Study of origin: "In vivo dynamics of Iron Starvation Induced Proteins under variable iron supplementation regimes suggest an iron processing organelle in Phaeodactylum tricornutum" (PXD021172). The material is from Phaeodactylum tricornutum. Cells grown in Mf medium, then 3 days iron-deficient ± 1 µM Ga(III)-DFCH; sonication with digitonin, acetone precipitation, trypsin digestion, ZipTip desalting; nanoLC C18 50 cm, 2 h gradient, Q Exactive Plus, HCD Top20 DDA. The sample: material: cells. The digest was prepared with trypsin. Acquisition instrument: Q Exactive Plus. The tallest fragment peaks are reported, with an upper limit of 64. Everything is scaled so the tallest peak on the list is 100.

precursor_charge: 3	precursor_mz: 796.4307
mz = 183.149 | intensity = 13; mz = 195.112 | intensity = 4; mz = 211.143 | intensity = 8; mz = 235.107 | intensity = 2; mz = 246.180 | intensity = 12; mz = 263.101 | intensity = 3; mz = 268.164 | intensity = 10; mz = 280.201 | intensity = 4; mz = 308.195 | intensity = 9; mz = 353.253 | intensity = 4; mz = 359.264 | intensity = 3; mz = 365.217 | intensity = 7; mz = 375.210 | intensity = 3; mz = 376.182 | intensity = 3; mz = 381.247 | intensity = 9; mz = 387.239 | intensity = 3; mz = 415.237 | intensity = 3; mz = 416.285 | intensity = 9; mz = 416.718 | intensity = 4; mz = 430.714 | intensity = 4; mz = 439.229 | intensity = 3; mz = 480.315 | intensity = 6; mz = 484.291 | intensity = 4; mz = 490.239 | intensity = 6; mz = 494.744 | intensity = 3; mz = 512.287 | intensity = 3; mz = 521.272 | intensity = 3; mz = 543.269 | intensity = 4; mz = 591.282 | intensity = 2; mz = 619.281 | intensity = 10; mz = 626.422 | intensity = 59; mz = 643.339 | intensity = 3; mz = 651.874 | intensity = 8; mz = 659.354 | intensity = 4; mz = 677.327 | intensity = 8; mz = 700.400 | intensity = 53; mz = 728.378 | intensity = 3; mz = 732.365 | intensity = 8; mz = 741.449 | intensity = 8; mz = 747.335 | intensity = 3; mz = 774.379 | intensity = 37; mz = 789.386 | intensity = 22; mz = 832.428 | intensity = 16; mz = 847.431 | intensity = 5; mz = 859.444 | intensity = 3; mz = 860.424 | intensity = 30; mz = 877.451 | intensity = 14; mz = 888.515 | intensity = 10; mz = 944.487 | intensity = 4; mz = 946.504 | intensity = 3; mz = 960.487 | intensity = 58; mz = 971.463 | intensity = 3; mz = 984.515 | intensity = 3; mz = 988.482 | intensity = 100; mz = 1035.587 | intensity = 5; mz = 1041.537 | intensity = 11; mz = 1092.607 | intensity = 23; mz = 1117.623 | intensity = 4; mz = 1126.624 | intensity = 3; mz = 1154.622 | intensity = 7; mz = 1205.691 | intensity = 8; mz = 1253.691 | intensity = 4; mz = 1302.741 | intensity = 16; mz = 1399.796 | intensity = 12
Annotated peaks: {"y2 +VK": 246.180, "y3 +L": 359.264, "y4 +G": 416.285, "y6 +PL": 626.422, "y7 +D": 741.449, "y8 +F": 888.515, "y9 +F": 1035.587, "y10 +G": 1092.607, "y11 +L": 1205.691, "y12 +P": 1302.741, "y12^2": 651.874, "y13 +P": 1399.796, "y13^2": 700.400, "b3 +AFR": 375.210, "b4 +D": 490.239, "b5 +E": 619.281, "b6 +L": 732.365, "b7 +G": 789.386, "b8 +A": 860.424, "b8^2": 430.714, "b9 +Q": 988.482, "b9^2": 494.744, "b10^2 +P": 543.269, "b9-NH3": 971.463, "a5": 591.282, "a8": 832.428, "a9": 960.487, "internal PL-CO": 183.149, "internal PP": 195.112, "internal PL": 211.143, "internal FD-CO": 235.107, "internal FD": 263.101, "internal PLG": 268.164, "internal PPL": 308.195, "internal PPLG": 365.217, "internal PLGL": 381.247, "internal PLGLV": 480.315, "internal PPLGF": 512.287, "internal PPLGFF": 659.354, "internal PLGFFD": 677.327}
What it could be:
- AFRDELGAQPPLGFFDPLGLVK (high)
Calculated mass: 2386.2685 Da; Precursor error: +0.7 ppm; Explained intensity: 81%; Bonds covered: 17 of 21; From protein: Protein fucoxanthin chlorophyll a/c protein (PTTT1_LOCUS50574, A0A8J9X892); Residues: 33-54; Specificity: one end was not made by the enzyme